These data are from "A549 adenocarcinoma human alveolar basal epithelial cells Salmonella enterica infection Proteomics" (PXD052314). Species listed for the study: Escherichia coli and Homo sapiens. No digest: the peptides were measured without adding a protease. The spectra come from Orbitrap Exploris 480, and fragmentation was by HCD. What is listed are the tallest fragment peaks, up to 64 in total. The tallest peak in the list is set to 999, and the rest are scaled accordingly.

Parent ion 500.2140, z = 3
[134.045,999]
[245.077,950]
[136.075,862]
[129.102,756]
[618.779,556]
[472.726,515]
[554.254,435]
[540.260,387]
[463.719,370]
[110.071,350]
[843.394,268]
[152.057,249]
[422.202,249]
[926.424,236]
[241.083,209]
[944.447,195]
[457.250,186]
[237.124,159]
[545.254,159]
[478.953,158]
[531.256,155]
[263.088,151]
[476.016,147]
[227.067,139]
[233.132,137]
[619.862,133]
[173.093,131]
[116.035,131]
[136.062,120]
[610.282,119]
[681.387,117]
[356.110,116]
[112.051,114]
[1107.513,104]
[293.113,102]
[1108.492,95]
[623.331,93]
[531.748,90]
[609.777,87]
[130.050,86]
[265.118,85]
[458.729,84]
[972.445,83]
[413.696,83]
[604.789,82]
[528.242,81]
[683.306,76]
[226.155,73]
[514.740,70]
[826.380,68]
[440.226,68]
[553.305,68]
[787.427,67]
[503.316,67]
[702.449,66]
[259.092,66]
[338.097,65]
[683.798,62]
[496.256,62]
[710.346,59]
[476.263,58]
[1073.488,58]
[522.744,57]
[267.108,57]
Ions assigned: y1-H2O (116.04) | y1 (134.05) | imm Y (136.08) | int(TY-CO) (237.12) | int(EE-H2O) (241.08) | y2-H2O (245.08) | int(EE) (259.09) | y2 (263.09) | int(TY) (265.12) | int(YE) (293.11) | b8-NH3++ (413.70) | b8++ (422.20) | b4-NH3 (440.23) | b4 (457.25) | b9-H2O++ (463.72) | b9++ (472.73) | b10-H2O++ (545.25) | b10++ (554.25) | b11-H2O++ (609.78) | b11-H2O++ isotope (610.28) | b11++ (618.78) | b6-H2O (623.33) | b12++ (683.31) | b7-H2O (710.35) | b8-NH3 (826.38) | b8 (843.39) | b9-H2O (926.42) | b9 (944.45) | b10 (1107.51)
Proposed peptide: KGRDPSSDTYEED (99%)
Modified residues: none
Organism: Homo sapiens
Observed mass: 1497.620 Da
Order not shown by the fragments: K1-D4, P5-D8